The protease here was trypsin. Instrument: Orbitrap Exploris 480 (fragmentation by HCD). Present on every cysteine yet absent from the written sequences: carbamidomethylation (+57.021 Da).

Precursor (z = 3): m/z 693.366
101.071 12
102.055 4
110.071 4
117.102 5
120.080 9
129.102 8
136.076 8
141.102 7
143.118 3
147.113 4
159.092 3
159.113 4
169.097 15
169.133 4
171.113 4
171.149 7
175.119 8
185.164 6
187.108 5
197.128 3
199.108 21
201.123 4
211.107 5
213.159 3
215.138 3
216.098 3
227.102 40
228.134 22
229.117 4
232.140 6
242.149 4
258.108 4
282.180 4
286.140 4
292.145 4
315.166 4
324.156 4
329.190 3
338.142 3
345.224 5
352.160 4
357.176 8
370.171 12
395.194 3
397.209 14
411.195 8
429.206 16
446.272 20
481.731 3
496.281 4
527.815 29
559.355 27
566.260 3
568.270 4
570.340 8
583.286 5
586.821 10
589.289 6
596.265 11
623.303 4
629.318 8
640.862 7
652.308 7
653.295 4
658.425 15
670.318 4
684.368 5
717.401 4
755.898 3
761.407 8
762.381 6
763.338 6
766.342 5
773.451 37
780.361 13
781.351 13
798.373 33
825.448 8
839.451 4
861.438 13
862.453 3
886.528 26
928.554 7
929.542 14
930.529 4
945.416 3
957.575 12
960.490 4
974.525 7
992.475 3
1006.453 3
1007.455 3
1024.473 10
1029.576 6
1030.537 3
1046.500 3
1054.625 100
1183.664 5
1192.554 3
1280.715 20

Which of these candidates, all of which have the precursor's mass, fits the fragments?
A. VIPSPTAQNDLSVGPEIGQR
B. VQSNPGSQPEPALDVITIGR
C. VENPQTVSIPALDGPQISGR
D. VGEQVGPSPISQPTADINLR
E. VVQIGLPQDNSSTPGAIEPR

B
The b and y ions that match come to 2 for A, 23 for B, 5 for C, 2 for D and 1 for E.

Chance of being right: 99%
Fragment annotation: 101.071 immonium Q, 102.055 immonium E, 141.102 int. PA-CO, 143.118 int. IG-CO, 169.097 int. PA, 171.113 int. IG, 175.119 y1, 185.164 int. VI-CO, 197.128 int. IT-H2O, 199.108 int. PE-CO, 201.123 int. LD-CO, 211.107 b2-NH3, 213.159 int. VI, 215.138 int. IT, 216.098 int. QS, 227.102 int. PE, 228.134 b2, 229.117 int. LD, 232.140 y2, 282.180 int. PAL, 315.166 b3, 324.156 int. PEP, 345.224 y3, 370.171 int. PGSQ, 395.194 int. PEPA, 397.209 int. PALD, 411.195 b4-H2O, 429.206 b4, 446.272 y4, 527.815 y10^2+, 559.355 y5, 566.260 b6-NH3, 583.286 b6, 596.265 int. PGSQPE, 623.303 int. PEPALD, 640.862 y12^2+, 652.308 b7-H2O, 653.295 b7-NH3, 658.425 y6, 670.318 b7, 773.451 y7, 780.361 b8-H2O, 781.351 b8-NH3, 798.373 b8, 825.448 y16^2+, 886.528 y8, 957.575 y9, 1006.453 b10-H2O, 1007.455 b10-NH3, 1024.473 b10, 1054.625 y10, 1183.664 y11, 1192.554 b12, 1280.715 y12